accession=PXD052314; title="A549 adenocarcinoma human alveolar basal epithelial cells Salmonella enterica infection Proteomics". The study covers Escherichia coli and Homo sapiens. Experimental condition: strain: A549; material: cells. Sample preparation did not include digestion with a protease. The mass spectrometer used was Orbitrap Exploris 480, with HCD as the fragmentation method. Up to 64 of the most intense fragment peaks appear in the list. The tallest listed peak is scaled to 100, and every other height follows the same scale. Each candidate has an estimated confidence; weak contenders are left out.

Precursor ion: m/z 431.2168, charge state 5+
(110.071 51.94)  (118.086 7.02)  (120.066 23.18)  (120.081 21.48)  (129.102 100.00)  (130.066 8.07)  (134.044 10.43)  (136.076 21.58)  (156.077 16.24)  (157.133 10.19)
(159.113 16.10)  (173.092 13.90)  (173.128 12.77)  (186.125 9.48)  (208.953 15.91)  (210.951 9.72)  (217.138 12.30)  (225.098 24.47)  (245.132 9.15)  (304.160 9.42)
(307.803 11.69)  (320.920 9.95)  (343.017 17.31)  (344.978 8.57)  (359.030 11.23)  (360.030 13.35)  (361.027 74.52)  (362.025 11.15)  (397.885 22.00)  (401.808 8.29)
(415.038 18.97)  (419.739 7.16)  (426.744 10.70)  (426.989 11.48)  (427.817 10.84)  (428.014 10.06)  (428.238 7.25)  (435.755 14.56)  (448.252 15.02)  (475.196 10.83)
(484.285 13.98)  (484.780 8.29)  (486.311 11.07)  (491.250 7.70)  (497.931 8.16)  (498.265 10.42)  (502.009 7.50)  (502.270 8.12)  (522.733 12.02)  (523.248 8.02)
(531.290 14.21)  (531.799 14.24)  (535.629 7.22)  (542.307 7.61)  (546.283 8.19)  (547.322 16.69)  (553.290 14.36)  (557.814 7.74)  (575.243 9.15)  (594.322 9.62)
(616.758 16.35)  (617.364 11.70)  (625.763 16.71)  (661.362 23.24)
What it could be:
#1 SHGTHEYHAETIKNVRTAT (0.90)
Mods: none
Formula: C91H142N30O31
Theoretical neutral mass: 2151.0457 Da
Precursor mass error: +0.9 ppm
Intensity explained: 28%
Source protein: Pyruvate kinase PKM (PKM, P14618)
Measured neutral mass: 2151.048 Da
Order taken from the database: S1-H2, G3-H8, A9-E10, I12-K13, R16-A18
Assignments:
m/z 110.071: immonium H
m/z 225.098: b2
m/z 661.362: y6
m/z 120.066: y1
m/z 136.076: immonium Y
m/z 625.763: b11++
m/z 547.322: y5
m/z 616.758: b11-H2O++
m/z 448.252: y4
m/z 173.092: y2-H2O
m/z 427.817: p-NH3^5
m/z 475.196: b8++
m/z 428.014: p-NH3^5 iso1
m/z 575.243: b10++
m/z 557.814: y10-H2O++